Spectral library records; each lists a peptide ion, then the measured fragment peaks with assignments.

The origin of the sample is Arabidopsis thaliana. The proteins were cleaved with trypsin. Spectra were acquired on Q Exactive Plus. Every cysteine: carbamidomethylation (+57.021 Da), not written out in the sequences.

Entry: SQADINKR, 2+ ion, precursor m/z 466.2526
peak 64.8624 I=7
peak 70.0660 I=8
peak 71.0863 I=11
peak 72.0817 I=29
peak 84.0815 I=34 <immonium K-NH3>
peak 85.0292 I=12
peak 86.0976 I=11 <immonium L/I>
peak 97.5254 I=10
peak 98.0966 I=12
peak 101.0712 I=8 <immonium Q>
peak 105.0342 I=12
peak 105.0667 I=92
peak 110.0719 I=14
peak 129.1027 I=40
peak 129.9772 I=9
peak 130.0867 I=13
peak 130.7266 I=7
peak 142.0506 I=65
peak 147.1131 I=29
peak 175.1194 I=29 <y1+>
peak 181.0611 I=21
peak 188.0131 I=15
peak 189.9158 I=7
peak 199.0717 I=13 <b2-NH3+>
peak 216.0988 I=77 <b2+>
peak 225.0986 I=61
peak 236.0340 I=15
peak 242.1146 I=19
peak 270.2278 I=7
peak 294.1207 I=13
peak 303.2159 I=8 <y2+>
peak 304.1033 I=27
peak 312.1306 I=21
peak 314.1977 I=9
peak 317.0122 I=9
peak 321.8894 I=10
peak 329.0394 I=9
peak 338.1720 I=8
peak 343.3309 I=8
peak 349.1134 I=14
peak 358.7066 I=22 <y6++>
peak 361.0274 I=14
peak 363.0259 I=23
peak 413.7318 I=11 <y7-H2O++>
peak 414.2254 I=14 <y7-NH3++>
peak 417.2624 I=10 <y3+>
peak 422.7359 I=11 <y7++>
peak 425.8558 I=8
peak 433.0887 I=12
peak 433.7313 I=11
peak 439.7276 I=26
peak 456.7658 I=14
peak 457.2607 I=16
peak 522.5084 I=8
peak 530.3452 I=39 <y4+>
peak 573.8855 I=8
peak 630.3708 I=9
peak 645.3721 I=43 <y5+>
peak 685.3704 I=12
peak 701.4039 I=11
peak 716.4067 I=100 <y6+>
peak 966.9045 I=9
Match confidence: 99%

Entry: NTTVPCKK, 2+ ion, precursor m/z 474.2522
peak 70.0661 I=9 <immonium P>
peak 72.0818 I=28 <immonium V>
peak 74.0610 I=32 <immonium T>
peak 84.0816 I=36 <immonium K-NH3>
peak 85.0294 I=8
peak 87.0560 I=16 <a1+>
peak 97.5249 I=16
peak 102.0555 I=13
peak 103.9207 I=9
peak 115.0868 I=10
peak 129.1029 I=39 <y1-H2O+>
peak 132.0656 I=25
peak 136.5920 I=7
peak 143.0818 I=38
peak 147.1136 I=23 <y1+>
peak 157.1334 I=10
peak 171.0768 I=19
peak 181.9324 I=11
peak 188.1033 I=34 <a2+>
peak 216.0986 I=49 <b2+>
peak 242.2640 I=8
peak 258.0911 I=15 <internal PC>
peak 275.2097 I=15 <y2+>
peak 281.1221 I=9
peak 294.1178 I=9
peak 299.1357 I=17 <b3-H2O+>
peak 362.4677 I=9
peak 386.1868 I=25 <internal PCK>
peak 435.2402 I=13 <y3+>
peak 465.2527 I=16 <parent-H2O++>
peak 465.7466 I=11 <parent-NH3++>
peak 480.8703 I=9
peak 532.2918 I=100 <y4+>
peak 631.3549 I=21 <y5+>
peak 676.3802 I=12
peak 693.3547 I=9
peak 729.1371 I=9
peak 732.4063 I=30 <y6+>
peak 791.2844 I=10
Match confidence: 99%

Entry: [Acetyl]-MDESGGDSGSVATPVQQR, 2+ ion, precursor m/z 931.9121
peak 138.0546 I=15
peak 145.0493 I=7
peak 145.9494 I=5
peak 168.4393 I=5
peak 175.1190 I=11 <y1+>
peak 178.0536 I=27
peak 183.7183 I=6
peak 204.0857 I=12
peak 210.0251 I=97
peak 212.0209 I=9
peak 245.0768 I=20 <internal DE>
peak 259.0463 I=5
peak 289.0849 I=14 <b2+>
peak 303.1758 I=6 <y2+>
peak 313.7749 I=5
peak 317.1090 I=13 <internal SGGD>
peak 368.3112 I=6
peak 418.1257 I=13 <b3+>
peak 431.2359 I=12 <y3+>
peak 505.1608 I=14 <b4+>
peak 544.1741 I=8 <b5-H2O+>
peak 561.1821 I=10
peak 619.1989 I=8 <b6+>
peak 627.3568 I=100 <y5+>
peak 654.3801 I=7
peak 669.2000 I=7
peak 728.4022 I=39 <y6+>
peak 762.4070 I=6
peak 799.4429 I=46 <y7+>
peak 898.5110 I=11 <y8+>
peak 913.4518 I=8
peak 1042.5602 I=14 <y10+>
peak 1129.5819 I=12 <y11+>
peak 1130.5618 I=7
peak 1244.6426 I=11 <y12+>
peak 1358.6658 I=10 <y14+>
Match confidence: 99%

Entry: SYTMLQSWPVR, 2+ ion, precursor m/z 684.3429
peak 101.0709 I=6 <immonium Q>
peak 102.0549 I=2
peak 104.0529 I=9 <immonium M>
peak 110.0712 I=4
peak 115.0864 I=3
peak 120.0806 I=11
peak 129.1018 I=15
peak 130.0644 I=7
peak 131.1177 I=2
peak 134.9930 I=3
peak 136.0753 I=18 <immonium Y>
peak 147.1121 I=4
peak 157.0967 I=11
peak 158.0918 I=2 <y1-NH3+>
peak 159.0763 I=2
peak 159.0911 I=6 <immonium W>
peak 159.1124 I=4
peak 169.1328 I=4 <internal PV-CO>
peak 173.1280 I=13
peak 175.1184 I=26 <y1+>
peak 178.0525 I=13
peak 178.0859 I=5
peak 187.0893 I=3
peak 187.1068 I=3
peak 194.0295 I=2
peak 197.1283 I=4 <internal PV>
peak 201.1230 I=9
peak 205.1000 I=19 <internal TM-CO>
peak 210.0245 I=24
peak 212.0400 I=3
peak 215.0847 I=5 <internal TM-H2O>
peak 217.0811 I=3
peak 217.1361 I=5 <internal ML-CO>
peak 223.1069 I=100 <a2+>
peak 225.0416 I=3
peak 226.1178 I=3
peak 229.1176 I=3
peak 233.0947 I=17 <internal TM>
peak 234.1444 I=2
peak 239.0942 I=5
peak 242.1486 I=7 <internal LQ>
peak 245.1298 I=3 <internal ML>
peak 247.1069 I=2 <internal YT-H2O>
peak 251.1018 I=39 <b2+>
peak 265.1174 I=4 <internal YT>
peak 272.1738 I=3
peak 274.1867 I=3 <y2+>
peak 285.0089 I=2
peak 290.1147 I=2
peak 306.1436 I=4
peak 308.1240 I=4
peak 327.1666 I=2
peak 328.1678 I=3 <internal TML-H2O>
peak 334.1386 I=36 <b3-H2O+>
peak 346.1777 I=5 <internal TML>
peak 352.1492 I=47 <b3+>
peak 354.2110 I=12 <y3-NH3+>
peak 355.0686 I=8
peak 359.0276 I=12
peak 371.2387 I=55 <y3+>
peak 377.7022 I=3 <y6-H2O++>
peak 389.1820 I=9
peak 407.1914 I=3
peak 415.2010 I=3
peak 429.0864 I=7
peak 437.1847 I=4
peak 447.2224 I=2
peak 455.1943 I=2 <a4+>
peak 465.1784 I=15 <b4-H2O+>
peak 465.2377 I=2
peak 483.1893 I=4 <b4+>
peak 540.2896 I=3 <y4-NH3+>
peak 550.2792 I=3
peak 557.2379 I=2
peak 557.3174 I=29 <y4+>
peak 570.8079 I=3
peak 578.2614 I=4 <b5-H2O+>
peak 580.2816 I=3
peak 596.2715 I=4 <b5+>
peak 627.3259 I=2 <y5-NH3+>
peak 644.3490 I=56 <y5+>
peak 675.3412 I=2 <parent-H2O++>
peak 706.3219 I=2 <b6-H2O+>
peak 754.3922 I=6 <y6-H2O+>
peak 755.3844 I=11 <y6-NH3+>
peak 772.4070 I=85 <y6+>
peak 805.3918 I=3
peak 850.4482 I=2
peak 854.5208 I=4
peak 868.4581 I=3 <y7-NH3+>
peak 885.4911 I=68 <y7+>
peak 925.5602 I=5
peak 999.4943 I=4
peak 1016.5300 I=39 <y8+>
peak 1073.5303 I=3
peak 1099.5531 I=3
peak 1100.5590 I=3 <y9-NH3+>
peak 1117.5774 I=54 <y9+>
peak 1127.5521 I=2
peak 1168.6707 I=4
Match confidence: 99%